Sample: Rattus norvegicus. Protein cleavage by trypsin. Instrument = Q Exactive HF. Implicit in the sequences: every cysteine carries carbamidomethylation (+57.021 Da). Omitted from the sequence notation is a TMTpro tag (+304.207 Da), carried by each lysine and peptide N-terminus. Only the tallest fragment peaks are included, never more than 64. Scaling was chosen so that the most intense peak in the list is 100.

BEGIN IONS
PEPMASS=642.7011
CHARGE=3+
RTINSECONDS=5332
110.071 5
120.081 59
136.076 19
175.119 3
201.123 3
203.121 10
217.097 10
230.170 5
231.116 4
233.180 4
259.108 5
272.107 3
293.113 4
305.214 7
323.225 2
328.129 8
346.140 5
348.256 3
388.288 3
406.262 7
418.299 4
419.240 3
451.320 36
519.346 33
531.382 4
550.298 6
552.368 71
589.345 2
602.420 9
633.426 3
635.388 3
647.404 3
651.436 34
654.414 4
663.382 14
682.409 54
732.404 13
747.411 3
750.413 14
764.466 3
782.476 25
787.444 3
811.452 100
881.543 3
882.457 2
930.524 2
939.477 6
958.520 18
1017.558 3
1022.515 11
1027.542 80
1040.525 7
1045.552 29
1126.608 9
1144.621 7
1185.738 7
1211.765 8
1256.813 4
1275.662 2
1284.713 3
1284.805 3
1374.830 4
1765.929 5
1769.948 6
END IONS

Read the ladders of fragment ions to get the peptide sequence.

The precursor's neutral mass is 1925.081 Da, given m/z 642.7011 and charge 3+.

Here is the y series, read from the C-terminus and starting from water plus a proton (19.018):
y1 451.320: +432.302 = K(+304.21)
y2 552.368: +101.048 = T
y3 651.436: +99.068 = V
y4 782.476: +131.040 = M
y5 881.543: +99.067 = V
Remaining mass between the last y ion and MH+: 1044.55 = a stretch that the mass alone does not identify

b-ion ladder, read starting at the N-terminus, from a single proton (1.007):
b1 406.262: +405.255 = T with the terminal +304.21
b2 519.346: +113.084 = L/I
b3 682.409: +163.063 = Y
b4 811.452: +129.043 = E
b5 958.520: +147.068 = F
b6 1045.552: +87.032 = S
b7 1144.621: +99.069 = V
b8 1275.662: +131.041 = M
MH+ - H2O - last b ion: 632.42 = a stretch that the mass alone does not identify

The peptide assignment is TLYEFSVMVTK, for which the calculated mass is 1925.083 Da. The steps do not tell L from I, so the letters chosen there are not shown by the ladders.

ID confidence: high
Matched peaks:
imm(F)	120.08
imm(Y)	136.08
internal VT	201.12
internal VM-CO	203.12
internal VM	231.12
internal YE	293.11
whole tag	305.21
b(1)	406.26
y(1)	451.32
b(2)	519.35
y(2)	552.37
y(3)-H2O	633.43
y(3)	651.44
a(3)	654.41
b(3)	682.41
y(4)-H2O	764.47
y(4)	782.48
b(4)	811.45
y(5)	881.54
a(5)	930.52
b(5)	958.52
a(6)	1017.56
b(6)-H2O	1027.54
b(6)	1045.55
b(7)-H2O	1126.61
b(7)	1144.62
b(8)	1275.66